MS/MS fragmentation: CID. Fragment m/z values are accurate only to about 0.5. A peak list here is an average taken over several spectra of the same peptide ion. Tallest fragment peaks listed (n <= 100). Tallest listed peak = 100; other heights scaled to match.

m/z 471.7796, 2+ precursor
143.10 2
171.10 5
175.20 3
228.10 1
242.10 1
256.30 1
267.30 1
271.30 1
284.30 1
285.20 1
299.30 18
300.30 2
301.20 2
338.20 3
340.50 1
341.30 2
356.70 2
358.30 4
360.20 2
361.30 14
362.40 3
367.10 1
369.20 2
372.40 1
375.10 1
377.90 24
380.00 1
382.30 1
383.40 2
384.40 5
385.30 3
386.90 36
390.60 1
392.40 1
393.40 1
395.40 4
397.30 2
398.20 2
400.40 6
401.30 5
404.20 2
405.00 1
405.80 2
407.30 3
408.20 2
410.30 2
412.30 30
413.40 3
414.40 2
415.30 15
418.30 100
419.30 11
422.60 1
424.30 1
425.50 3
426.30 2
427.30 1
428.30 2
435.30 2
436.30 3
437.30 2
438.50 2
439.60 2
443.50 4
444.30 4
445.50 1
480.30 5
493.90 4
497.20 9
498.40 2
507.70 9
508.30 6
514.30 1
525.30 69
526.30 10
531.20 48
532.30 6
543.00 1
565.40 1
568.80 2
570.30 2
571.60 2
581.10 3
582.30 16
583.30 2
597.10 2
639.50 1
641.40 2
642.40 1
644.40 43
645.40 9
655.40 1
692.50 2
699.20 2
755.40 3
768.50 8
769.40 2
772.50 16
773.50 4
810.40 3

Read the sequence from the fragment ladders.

For precursor m/z 471.7796 and charge 2+: neutral mass 941.545 Da.

y series, C-terminal end first, starting from the mass of water plus a proton (19.018):
y1 175.20: +156.18 = R
y2 361.30: +186.10 = W
y3 418.30: +57.00 = G
y4 531.20: +112.90 = L/I
y5 644.40: +113.20 = L/I
y6 772.50: +128.10 = K/Q
From the final y ion to the full peptide (MH+): 170.05 = tentatively A + V, or G + L/I, order unknown

Reading the b ions from the N-terminus, with a proton (1.007) as the start:
b2 171.10: +170.09 = tentatively A + V, or G + L/I, order unknown
b3 299.30: +128.20 = K/Q
b4 412.30: +113.00 = L/I
b5 525.30: +113.00 = L/I
b6 582.30: +57.00 = G
b7 768.50: +186.20 = W
Last b ion to MH+ minus water: 156.04 = R

The steps fix <170.09>(K/Q)LLGWR, where a mass stands for residues that they leave open. Leu and Ile weigh the same, so both are written L.

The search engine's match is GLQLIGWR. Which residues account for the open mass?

170.09 = GL (calculated 170.106)
The whole peptide comes to 941.545 Da, against 941.545 measured.

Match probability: 0.99
Peak identities: {"418.30": "y3+", "525.30": "b5+", "531.20": "y4+", "644.40": "y5+", "386.90": "y6++", "412.30": "b4+", "299.30": "b3+", "582.30": "b6+", "772.50": "y6+", "361.30": "y2+", "419.30": "y3+ isotope", "526.30": "b5+ isotope", "645.40": "y5+ isotope", "768.50": "b7+", "532.30": "y4+ isotope", "508.30": "b5-NH3+", "171.10": "b2+", "773.50": "y6+ isotope", "395.40": "b4-NH3+", "413.40": "b4+ isotope", "175.20": "y1+", "362.40": "y2+ isotope", "769.40": "b7+ isotope", "143.10": "a2+", "583.30": "b6+ isotope"}